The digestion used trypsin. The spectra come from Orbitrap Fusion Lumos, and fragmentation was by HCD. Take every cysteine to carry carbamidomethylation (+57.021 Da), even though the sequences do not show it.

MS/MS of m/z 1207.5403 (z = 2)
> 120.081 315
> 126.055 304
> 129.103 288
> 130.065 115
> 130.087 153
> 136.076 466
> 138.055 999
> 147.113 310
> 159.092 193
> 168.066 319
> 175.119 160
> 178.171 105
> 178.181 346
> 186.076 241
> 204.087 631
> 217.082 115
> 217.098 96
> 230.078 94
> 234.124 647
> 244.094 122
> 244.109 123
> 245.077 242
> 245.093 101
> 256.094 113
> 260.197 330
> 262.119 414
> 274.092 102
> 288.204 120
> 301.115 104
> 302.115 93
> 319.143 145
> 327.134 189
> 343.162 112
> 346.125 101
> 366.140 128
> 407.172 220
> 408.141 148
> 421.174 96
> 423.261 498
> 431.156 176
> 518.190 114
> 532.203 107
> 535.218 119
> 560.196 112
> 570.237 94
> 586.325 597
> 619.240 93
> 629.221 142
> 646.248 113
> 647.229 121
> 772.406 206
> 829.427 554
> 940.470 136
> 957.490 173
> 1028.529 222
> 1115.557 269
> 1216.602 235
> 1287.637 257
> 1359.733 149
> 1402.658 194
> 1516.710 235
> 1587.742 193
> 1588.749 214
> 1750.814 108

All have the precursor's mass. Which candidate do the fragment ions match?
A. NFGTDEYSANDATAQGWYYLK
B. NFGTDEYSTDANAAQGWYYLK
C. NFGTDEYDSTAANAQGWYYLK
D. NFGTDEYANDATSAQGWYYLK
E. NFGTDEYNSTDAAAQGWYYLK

Candidate D. Matching b and y ions: 13 for A, 13 for B, 13 for C, 18 for D and 13 for E.

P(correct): 99%
Fragment assignments: immonium F at 120.081, y1-H2O at 129.103, y1-NH3 at 130.087, immonium Y at 136.076, y1 at 147.113, immonium W at 159.092, int(TD) at 217.082, int(ND) at 230.078, a2 at 234.124, b2-H2O at 244.109, int(DE) at 245.077, b2-NH3 at 245.093, y2 at 260.197, b2 at 262.119, int(AND) at 301.115, b3-NH3 at 302.115, b3 at 319.143, int(YY) at 327.134, int(TDE) at 346.125, int(GWY) at 407.172, int(DEY) at 408.141, int(FGTD) at 421.174, y3 at 423.261, b5-NH3 at 518.190, b5 at 535.218, int(GWYY) at 570.237, y4 at 586.325, b6-H2O at 646.248, b6-NH3 at 647.229, y5 at 772.406, y6 at 829.427, y7 at 957.490, y8 at 1028.529, y9 at 1115.557, y10 at 1216.602, y11 at 1287.637, y12 at 1402.658, y13 at 1516.710, y14 at 1587.742, y14 M+1 at 1588.749, y15 at 1750.814